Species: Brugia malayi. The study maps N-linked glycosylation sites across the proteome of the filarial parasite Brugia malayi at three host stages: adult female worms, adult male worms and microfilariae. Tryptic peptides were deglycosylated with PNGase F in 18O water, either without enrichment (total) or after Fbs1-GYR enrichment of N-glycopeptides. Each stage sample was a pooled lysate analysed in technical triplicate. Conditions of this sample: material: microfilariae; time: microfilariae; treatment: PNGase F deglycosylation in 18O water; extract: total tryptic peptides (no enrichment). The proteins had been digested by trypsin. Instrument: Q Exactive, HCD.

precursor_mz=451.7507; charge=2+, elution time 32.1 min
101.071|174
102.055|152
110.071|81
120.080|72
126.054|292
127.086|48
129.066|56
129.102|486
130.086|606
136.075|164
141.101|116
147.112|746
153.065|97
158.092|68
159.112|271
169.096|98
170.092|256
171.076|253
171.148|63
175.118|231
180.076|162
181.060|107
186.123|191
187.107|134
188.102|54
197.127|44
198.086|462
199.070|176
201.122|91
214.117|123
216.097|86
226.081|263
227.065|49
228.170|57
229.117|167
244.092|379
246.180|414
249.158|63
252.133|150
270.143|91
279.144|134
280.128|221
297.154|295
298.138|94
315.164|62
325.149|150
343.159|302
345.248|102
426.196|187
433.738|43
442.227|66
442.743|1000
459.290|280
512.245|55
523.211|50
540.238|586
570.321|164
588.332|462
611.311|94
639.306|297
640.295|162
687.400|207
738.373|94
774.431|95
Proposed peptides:
#1 QSVENVVK (almost certain)
Mods: none | Formula: C38H67N11O14 | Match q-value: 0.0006 | Neutral mass: 901.487 Da | Residues whose order the peaks leave open: none
Matched peaks: 101.071 a1, 102.055 imm. E, 129.102 y1-H2O, 130.086 y1-NH3, 147.112 y1, 159.112 SV-CO internal, 169.096 SV-H2O internal, 186.123 NV-CO internal, 187.107 SV internal, 188.102 a2, 198.086 b2-H2O, 199.070 b2-NH3, 201.122 VE-CO internal, 214.117 NV internal, 216.097 b2, 226.081 EN-H2O internal, 228.170 y2-H2O, 229.117 VE internal, 244.092 EN internal, 246.180 y2, 297.154 b3-H2O, 298.138 b3-NH3, 315.164 b3, 325.149 VEN-H2O internal, 343.159 VEN internal, 345.248 y3, 426.196 b4-H2O, 442.227 VENV internal, 442.743 prec-H2O²⁺, 459.290 y4, 540.238 b5-H2O, 570.321 y5-H2O, 588.332 y5, 639.306 b6-H2O, 640.295 b6-NH3, 687.400 y6, 738.373 b7-H2O, 774.431 y7